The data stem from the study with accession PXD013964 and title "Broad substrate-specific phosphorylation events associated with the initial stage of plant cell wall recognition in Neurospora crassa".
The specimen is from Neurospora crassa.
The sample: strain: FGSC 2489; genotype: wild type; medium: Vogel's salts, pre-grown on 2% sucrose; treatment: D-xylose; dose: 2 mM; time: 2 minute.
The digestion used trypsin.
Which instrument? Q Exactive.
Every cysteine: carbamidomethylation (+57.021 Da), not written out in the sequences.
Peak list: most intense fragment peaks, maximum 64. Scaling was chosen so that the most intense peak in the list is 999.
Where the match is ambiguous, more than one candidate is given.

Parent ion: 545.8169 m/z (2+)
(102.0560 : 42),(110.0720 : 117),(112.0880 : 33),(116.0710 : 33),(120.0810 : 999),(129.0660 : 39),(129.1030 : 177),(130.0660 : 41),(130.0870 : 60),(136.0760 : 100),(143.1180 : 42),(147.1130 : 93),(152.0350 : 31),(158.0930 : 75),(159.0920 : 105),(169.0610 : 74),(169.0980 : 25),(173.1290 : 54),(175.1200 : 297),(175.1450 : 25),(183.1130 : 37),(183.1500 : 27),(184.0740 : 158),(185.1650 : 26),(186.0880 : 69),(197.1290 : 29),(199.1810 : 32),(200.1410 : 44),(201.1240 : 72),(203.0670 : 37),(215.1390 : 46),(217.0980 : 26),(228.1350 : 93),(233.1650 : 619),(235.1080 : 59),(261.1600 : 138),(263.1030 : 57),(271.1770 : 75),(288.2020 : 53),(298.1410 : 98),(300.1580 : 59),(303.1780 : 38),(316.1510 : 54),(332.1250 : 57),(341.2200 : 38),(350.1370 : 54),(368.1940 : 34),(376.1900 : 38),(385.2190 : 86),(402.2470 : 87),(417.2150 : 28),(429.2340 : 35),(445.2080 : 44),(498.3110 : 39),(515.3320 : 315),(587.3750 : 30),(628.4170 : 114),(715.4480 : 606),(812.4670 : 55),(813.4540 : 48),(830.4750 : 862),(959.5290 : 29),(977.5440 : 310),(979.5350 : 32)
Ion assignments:
imm. R-NH3: 112.09
imm. F: 120.08
y1-NH3: 158.09
internal SI-CO: 173.13
y1: 175.12
internal SI-H2O: 183.11
internal LN-CO: 200.14
internal SI: 201.12
internal DS: 203.07
internal LN: 228.14
a2: 233.17
internal FD-CO: 235.11
b2: 261.16
internal FD: 263.10
y2-NH3: 271.18
y2: 288.20
internal DSI-H2O: 298.14
internal DSI: 316.15
internal FDS-H2O: 332.13
internal ILN: 341.22
internal FDS: 350.14
b3: 376.19
y3-NH3: 385.22
y3: 402.25
internal DSIL: 429.23
b4-H2O: 445.21
y4: 515.33
y5: 628.42
y6: 715.45
y7-H2O: 812.47
y7-NH3: 813.45
y7: 830.48
y8-H2O: 959.53
y8: 977.54
Peptide: IFDSILNLR
Confidence: almost certain
Elemental formula: C50H83N13O14; Precursor mass error: +0.9 ppm; Intensity explained: 77%; Protein match: Protein bfr2 (bfr2, Q7S6P8); Position in protein: 340-348; Precursor neutral mass: 1089.619 Da; Residues the ladder does not order: none